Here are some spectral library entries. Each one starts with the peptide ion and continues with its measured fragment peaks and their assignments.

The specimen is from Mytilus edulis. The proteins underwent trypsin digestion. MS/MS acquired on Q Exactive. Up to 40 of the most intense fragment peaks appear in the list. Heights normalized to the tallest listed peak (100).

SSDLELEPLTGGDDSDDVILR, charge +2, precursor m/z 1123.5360
154.908	3	?
244.165	19	?
274.931	4	?
283.107	4	?
286.026	4	?
290.097	8	b3+
331.284	3	?
352.424	4	?
370.103	4	?
500.353	5	y4+
514.216	6	b5-H2O+
532.228	6	b5+
615.383	6	y5+
645.309	6	b6+
717.563	5	?
788.387	17	?
817.438	15	y7+
932.461	7	y8+
1104.516	10	y10+
1161.528	17	y11+
1170.578	9	?
1262.569	17	y12+
1472.714	100	y14+
1712.486	6	?
1715.835	6	?
1836.958	7	?
Conf.: firm, 99%

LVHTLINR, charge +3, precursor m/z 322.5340
70.065	7	?
72.081	11	imm. V
74.060	5	imm. T
84.044	4	?
84.081	6	?
86.097	100	imm. L/I
110.071	28	imm. H
120.080	8	?
129.102	9	?
136.075	9	?
143.117	5	?
147.112	4	?
158.092	4	y1-NH3+
166.060	9	?
175.118	25	y1+
187.143	4	?
209.126	15	?
220.107	6	?
232.140	9	?
237.133	14	internal-VH
239.113	5	internal-HT
268.680	3	?
272.134	8	y2-NH3+
289.161	14	y2+
304.160	4	?
329.192	4	?
338.180	3	internal-VHT
345.223	19	?
350.218	5	b3+
368.156	3	?
368.216	15	y6-H2O++
377.221	7	y6++
402.244	12	y3+
409.230	4	?
417.244	11	?
433.257	3	b4-H2O+
515.328	8	y4+
598.365	3	y5-H2O+
616.376	24	y5+
626.360	4	?
Conf.: firm, 99%

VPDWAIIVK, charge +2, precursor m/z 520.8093
72.081	24	imm. V
84.045	29	?
84.081	14	imm. K-NH3
86.097	100	imm. L/I
101.071	13	?
102.055	5	?
110.071	11	?
120.080	37	?
129.065	5	?
129.102	20	y1-H2O+
130.086	10	y1-NH3+
136.076	8	?
147.112	18	y1+
159.091	10	imm. W
175.119	11	?
185.091	9	internal-PD-CO
197.127	6	b2+
213.086	10	internal-PD
219.112	6	?
246.180	6	y2+
247.106	7	?
248.161	8	?
272.171	7	?
276.133	11	?
283.110	6	?
299.060	7	?
311.104	18	?
361.241	6	?
375.201	7	?
398.137	11	?
470.202	9	internal-PDWA
471.276	14	y8++
473.280	5	?
486.234	6	internal-DWAI
514.296	5	?
583.286	10	internal-PDWAI
729.467	10	y6+
735.438	10	?
844.492	13	y7+
845.484	5	?
Conf.: firm, 99%